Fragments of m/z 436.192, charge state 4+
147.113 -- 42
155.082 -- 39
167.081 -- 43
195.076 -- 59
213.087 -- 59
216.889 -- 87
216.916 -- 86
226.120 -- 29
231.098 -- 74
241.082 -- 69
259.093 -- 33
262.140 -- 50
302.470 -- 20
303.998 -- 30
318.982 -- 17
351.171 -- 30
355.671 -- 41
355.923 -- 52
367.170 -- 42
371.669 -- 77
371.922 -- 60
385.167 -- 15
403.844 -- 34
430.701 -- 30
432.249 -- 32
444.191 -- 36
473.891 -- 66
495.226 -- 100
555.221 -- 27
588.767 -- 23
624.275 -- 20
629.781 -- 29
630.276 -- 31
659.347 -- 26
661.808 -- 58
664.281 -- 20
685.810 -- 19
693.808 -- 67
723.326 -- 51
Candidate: EEPGASSSHHGSM(ox)GLDK
Chance of being right: 0.95
Molecular formula: C69H108N22O29S
Explained intensity: 46%
Bonds covered: 8 of 16
Precursor neutral mass: 1740.739 Da
Specificity: one end was not made by the enzyme
Explained peaks:
* 147.113 = y1
* 262.140 = y2
* 432.249 = y4
* 723.326 = y7
* 430.701 = y8^2
* 629.781 = y12^2
* 693.808 = y14^2
* 495.226 = y15^3
* 371.669 = y15^4
* 259.093 = b2
* 661.808 = y14-CH4SO^2
* 241.082 = b2-H2O
* 231.098 = a2
* 226.120 = int. PGA
* 371.922 = y15^4 isotope

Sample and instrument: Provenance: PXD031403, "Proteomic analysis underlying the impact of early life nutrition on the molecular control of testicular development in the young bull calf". The material is from Bos taurus. The protease here was trypsin. These are HCD spectra acquired on Q Exactive.